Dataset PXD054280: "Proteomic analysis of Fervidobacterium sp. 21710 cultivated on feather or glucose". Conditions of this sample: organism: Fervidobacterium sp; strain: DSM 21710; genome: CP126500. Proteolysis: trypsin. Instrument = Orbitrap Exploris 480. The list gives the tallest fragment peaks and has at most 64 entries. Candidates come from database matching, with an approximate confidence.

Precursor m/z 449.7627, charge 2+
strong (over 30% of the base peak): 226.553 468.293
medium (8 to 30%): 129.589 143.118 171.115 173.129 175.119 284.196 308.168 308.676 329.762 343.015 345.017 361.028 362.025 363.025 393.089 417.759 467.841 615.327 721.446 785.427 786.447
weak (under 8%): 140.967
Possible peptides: {"LGIM[Oxidation]PPVR": "99%"}
Calculated monoisotopic mass: 897.5106 Da
Bond coverage: 5 of 7
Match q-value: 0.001
Source protein: Phosphate propanoyltransferase (pduL, A0A7V4NFQ9)
Location: 86-93
Order not fixed by the main ion series: P5-V7
Assignments:
143.12 → a2
171.12 → b2
175.12 → y1
284.20 → b3
308.17 → y5(2+)
468.29 → y4
615.33 → y5
785.43 → y7